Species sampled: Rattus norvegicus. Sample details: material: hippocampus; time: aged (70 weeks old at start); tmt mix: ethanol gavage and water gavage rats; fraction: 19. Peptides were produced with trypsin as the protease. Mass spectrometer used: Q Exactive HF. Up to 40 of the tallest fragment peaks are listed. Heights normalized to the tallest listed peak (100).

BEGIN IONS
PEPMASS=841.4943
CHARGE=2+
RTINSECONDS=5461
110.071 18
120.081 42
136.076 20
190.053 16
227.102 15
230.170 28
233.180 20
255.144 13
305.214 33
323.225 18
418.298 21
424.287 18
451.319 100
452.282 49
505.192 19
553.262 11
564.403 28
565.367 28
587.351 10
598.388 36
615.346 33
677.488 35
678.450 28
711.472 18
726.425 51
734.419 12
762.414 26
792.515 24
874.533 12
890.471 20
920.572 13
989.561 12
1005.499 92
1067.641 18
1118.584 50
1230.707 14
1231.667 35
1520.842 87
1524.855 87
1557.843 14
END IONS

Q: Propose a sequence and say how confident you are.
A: [+304.2071]-FYFQDLIK[+304.2071] - very strong, 99%

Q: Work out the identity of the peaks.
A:
* 120.081 = imm(F)
* 136.076 = imm(Y)
* 305.214 = whole tag
* 424.287 = a1+
* 451.319 = y1+
* 452.282 = b1+
* 564.403 = y2+
* 587.351 = a2+
* 615.346 = b2+
* 677.488 = y3+
* 734.419 = a3+
* 762.414 = b3+
* 792.515 = y4+
* 890.471 = b4+
* 920.572 = y5+
* 1005.499 = b5+
* 1067.641 = y6+
* 1118.584 = b6+
* 1230.707 = y7+
* 1231.667 = b7+

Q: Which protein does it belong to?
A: Calcium/calmodulin-dependent protein kinase kinase 2 (Camkk2, O88831), residues 290 to 297.

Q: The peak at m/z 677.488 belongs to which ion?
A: It is y3+ at m/z 677.488: the last 3 residues (LIK), charge 1+.